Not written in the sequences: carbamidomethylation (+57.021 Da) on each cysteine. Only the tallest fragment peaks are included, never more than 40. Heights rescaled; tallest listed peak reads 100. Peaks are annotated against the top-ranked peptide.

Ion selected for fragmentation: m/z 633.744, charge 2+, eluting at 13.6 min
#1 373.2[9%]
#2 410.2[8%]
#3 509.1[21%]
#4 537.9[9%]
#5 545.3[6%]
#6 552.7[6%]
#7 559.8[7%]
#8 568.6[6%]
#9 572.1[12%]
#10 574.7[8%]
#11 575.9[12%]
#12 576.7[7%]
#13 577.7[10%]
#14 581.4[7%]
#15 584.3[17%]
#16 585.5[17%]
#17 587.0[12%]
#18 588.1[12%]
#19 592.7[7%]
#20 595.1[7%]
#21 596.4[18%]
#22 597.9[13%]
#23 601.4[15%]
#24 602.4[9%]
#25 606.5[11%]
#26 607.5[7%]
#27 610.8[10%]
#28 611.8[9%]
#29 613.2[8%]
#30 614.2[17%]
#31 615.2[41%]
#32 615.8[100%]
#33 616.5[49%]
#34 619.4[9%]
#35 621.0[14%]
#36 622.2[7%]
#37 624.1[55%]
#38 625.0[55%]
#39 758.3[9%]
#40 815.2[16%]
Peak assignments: no ion series assigned
Interpretation: no reliable match
Observed mass: 1265.473 Da

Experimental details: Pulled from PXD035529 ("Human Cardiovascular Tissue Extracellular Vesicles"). Experimental condition: organism: Homo sapiens; material: aortic valve tissue extracellular vesicles. Proteins were digested with trypsin. Acquisition: CID on Orbitrap Fusion Lumos. Expect fragment mass errors of up to 0.5 m/z.